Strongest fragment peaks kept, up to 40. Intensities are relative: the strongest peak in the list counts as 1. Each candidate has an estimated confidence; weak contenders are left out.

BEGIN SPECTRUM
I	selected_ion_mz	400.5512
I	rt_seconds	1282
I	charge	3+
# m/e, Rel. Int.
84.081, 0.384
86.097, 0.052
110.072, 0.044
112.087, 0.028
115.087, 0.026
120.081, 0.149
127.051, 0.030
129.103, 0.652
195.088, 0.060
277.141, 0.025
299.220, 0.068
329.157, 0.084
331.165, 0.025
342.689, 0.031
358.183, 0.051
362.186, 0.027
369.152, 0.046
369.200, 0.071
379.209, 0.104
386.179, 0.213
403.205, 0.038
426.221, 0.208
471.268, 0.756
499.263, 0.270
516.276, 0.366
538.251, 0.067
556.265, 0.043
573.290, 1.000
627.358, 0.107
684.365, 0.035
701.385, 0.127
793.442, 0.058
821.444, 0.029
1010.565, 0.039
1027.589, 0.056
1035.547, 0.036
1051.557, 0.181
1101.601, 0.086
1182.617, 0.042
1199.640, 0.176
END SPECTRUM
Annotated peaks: y5 (573.290) | a5 (471.268) | immonium K-NH3 (84.081) | b5 (499.263) | b4 (386.179) | p (1199.640) | immonium F (120.081) | y6 (701.385) | b6 (627.358) | y3 (379.209) | b3 (329.157) | internal-GH (195.088) | a8 (793.442) | y9 (1027.589) | immonium L/I (86.097) | a4 (358.183) | b4-NH3 (369.152) | immonium H (110.072) | y5-NH3 (556.265) | y9-NH3 (1010.565) | y6-NH3 (684.365) | b8 (821.444) | immonium R-NH3 (112.087) | y3-NH3 (362.186)
Sequence: GDRGIKGHRGF, firm, 99%
Backbone bonds with an ion: 6 of 10; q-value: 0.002; Stretches of unproven order: G1-D2, G7-H8, R9-F11

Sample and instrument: Species: Homo sapiens. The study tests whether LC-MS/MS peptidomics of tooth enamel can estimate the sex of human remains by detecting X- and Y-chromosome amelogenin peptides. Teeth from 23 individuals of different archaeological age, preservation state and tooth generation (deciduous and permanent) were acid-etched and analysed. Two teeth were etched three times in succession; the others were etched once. Conditions of this sample: material: tooth enamel (archaeological remains). The peptides under study were measured in the absence of a protease digestion step. Spectra from Q Exactive.